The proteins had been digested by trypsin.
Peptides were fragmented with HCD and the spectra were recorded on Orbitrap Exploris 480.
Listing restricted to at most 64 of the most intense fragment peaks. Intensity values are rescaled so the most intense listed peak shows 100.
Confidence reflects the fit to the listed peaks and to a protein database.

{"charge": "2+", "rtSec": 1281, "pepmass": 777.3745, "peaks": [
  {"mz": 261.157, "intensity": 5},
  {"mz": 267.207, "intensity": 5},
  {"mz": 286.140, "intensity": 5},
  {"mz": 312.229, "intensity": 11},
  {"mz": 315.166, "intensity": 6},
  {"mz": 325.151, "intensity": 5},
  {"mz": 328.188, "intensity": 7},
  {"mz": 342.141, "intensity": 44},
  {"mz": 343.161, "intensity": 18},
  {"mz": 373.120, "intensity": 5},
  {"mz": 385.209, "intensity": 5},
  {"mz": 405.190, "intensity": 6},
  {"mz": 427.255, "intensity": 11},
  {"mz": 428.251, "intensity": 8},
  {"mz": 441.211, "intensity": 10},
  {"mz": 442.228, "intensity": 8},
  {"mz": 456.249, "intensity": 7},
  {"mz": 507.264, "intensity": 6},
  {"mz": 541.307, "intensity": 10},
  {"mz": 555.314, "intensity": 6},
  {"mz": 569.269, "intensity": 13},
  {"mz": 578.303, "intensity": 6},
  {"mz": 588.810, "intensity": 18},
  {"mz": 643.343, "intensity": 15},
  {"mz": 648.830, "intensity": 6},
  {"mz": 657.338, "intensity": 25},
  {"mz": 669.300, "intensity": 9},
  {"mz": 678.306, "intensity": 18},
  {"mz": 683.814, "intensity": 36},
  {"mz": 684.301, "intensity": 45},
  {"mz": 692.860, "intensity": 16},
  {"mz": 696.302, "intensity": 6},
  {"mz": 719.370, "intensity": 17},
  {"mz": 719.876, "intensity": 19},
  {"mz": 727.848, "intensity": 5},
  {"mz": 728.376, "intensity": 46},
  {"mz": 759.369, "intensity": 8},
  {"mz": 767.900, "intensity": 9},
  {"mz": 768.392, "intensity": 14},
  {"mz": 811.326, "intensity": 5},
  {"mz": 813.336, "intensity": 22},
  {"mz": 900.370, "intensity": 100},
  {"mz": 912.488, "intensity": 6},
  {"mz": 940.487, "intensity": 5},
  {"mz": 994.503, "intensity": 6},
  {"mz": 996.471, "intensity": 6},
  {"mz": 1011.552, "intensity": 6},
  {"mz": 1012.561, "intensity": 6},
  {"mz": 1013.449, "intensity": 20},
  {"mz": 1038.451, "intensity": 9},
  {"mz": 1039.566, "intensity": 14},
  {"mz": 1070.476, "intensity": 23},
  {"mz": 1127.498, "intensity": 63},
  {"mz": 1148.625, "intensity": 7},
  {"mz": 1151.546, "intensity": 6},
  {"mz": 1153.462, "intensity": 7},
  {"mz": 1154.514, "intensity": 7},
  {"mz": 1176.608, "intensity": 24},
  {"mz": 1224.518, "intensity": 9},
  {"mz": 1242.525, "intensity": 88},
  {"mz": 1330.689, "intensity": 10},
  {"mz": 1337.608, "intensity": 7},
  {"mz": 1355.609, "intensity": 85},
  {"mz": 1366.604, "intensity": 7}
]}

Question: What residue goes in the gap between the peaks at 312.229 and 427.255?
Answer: A difference of 115.026 is observed; it matches aspartate (D), residue mass 115.027.

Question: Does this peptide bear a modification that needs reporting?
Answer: Negative.

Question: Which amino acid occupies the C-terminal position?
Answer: Residue: alanine (A).

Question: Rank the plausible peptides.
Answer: VVLDGGLSEDQVHDA (confidence 0.99)

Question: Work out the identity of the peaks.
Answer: 286.14 = LDG internal | 312.23 = b3 | 315.17 = GGLS internal | 328.19 = VLD internal | 342.14 = y3 | 343.16 = DQV internal | 385.21 = VLDG internal | 427.26 = b4 | 441.21 = y4 | 569.27 = y5 | 669.30 = y13-H2O++ | 678.31 = y13++ | 684.30 = y6 | 727.85 = y14++ | 813.34 = y7 | 900.37 = y8 | 1013.45 = y9 | 1070.48 = y10 | 1127.50 = y11 | 1224.52 = y12-H2O | 1242.53 = y12 | 1337.61 = y13-H2O | 1355.61 = y13

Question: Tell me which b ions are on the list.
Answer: b3 and b4.